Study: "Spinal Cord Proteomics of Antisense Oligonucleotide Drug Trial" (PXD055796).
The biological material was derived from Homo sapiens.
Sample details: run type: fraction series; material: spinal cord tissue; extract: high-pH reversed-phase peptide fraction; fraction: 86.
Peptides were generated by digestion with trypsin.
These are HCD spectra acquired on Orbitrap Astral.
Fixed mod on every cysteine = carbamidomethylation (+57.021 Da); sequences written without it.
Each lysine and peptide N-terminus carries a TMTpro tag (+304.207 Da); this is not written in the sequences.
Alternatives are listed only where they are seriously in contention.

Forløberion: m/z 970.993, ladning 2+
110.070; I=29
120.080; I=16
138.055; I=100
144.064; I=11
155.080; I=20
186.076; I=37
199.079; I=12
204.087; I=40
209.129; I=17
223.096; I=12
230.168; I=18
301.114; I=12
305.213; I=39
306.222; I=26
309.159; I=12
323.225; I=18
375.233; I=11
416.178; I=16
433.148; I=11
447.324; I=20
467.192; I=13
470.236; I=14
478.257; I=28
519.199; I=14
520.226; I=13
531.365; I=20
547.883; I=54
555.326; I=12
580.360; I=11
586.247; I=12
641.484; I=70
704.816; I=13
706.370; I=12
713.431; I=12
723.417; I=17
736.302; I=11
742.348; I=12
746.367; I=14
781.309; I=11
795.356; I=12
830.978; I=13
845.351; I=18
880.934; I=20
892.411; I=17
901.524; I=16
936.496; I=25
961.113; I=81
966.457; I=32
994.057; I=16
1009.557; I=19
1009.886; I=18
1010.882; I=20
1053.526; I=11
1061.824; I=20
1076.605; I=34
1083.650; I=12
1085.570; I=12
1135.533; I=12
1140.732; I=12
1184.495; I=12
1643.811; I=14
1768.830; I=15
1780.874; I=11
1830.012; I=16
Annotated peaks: 520.226 = y4 | 795.356 = y6 | 892.411 = y7 | 936.496 = b6 | 120.080 = imm F | 305.213 = intact tag
Proposed peptides:
1. TNESLSLPFQCQGR	90%
Molecular formula: C76[13C]7H134N22[15N]2O27S; Calculated monoisotopic mass: 1939.9747 Da; Matched intensity: 9%; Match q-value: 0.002; Protein: GRB2-associated and regulator of MAPK protein 2 (GAREM2, Q75VX8); Neutral mass: 1939.971 Da; Order not fixed by the main ion series: T1-S6, F9-Q10, C11-R14